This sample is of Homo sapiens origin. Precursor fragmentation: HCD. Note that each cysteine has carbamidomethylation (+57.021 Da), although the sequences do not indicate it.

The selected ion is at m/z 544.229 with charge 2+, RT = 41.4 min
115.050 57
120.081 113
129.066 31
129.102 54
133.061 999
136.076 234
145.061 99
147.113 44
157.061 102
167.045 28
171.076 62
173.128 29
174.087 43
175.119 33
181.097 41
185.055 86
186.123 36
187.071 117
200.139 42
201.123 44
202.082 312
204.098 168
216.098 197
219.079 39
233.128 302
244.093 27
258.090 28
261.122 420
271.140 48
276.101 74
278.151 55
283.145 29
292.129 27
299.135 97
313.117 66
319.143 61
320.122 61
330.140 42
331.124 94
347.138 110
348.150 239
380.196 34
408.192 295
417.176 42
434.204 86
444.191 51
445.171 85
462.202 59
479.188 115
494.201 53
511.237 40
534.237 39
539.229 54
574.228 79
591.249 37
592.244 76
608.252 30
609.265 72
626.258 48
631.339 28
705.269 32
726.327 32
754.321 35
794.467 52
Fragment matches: y1+ +N (133.06), y2+ +A (204.10), y3+ +G (261.12), y4+ +S (348.15), y5+ +M (479.19), y6+ +F (626.26), b2+ +SN (202.08), b3+ +P (299.14), b4+ +Y (462.20), b5+ +F (609.27), y1-H2O+ (115.05), y2-NH3+ (187.07), y3-NH3+ (244.09), y4-H2O+ (330.14), y4-NH3+ (331.12), y6-H2O+ (608.25), b2-NH3+ (185.06), b4-H2O+ (444.19), b4-NH3+ (445.17), b5-H2O+ (591.25), b5-NH3+ (592.24), a2+ (174.09), a3+ (271.14), a4+ (434.20), int(GA) (129.07), int(SG) (145.06), int(SGA) (216.10), int(MS) (219.08), int(MSG-H2O) (258.09), int(MSG) (276.10), int(MSGA) (347.14), int(PYF) (408.19), int(PYFM) (539.23), Imm-F (120.08), Imm-Y (136.08)
Top candidate: SNPYFMSGAN (confident, 99%)
Modifications: none
Elemental formula: C47H66N12O16S
Explained intensity: 75%
Bond coverage: 8 of 9
Protein match: Solute carrier family 15 member 1 (SLC15A1, P46059)
Protein positions: 694-703
Observed mass: 1086.443 Da
Residues the ladder does not order: S1-N2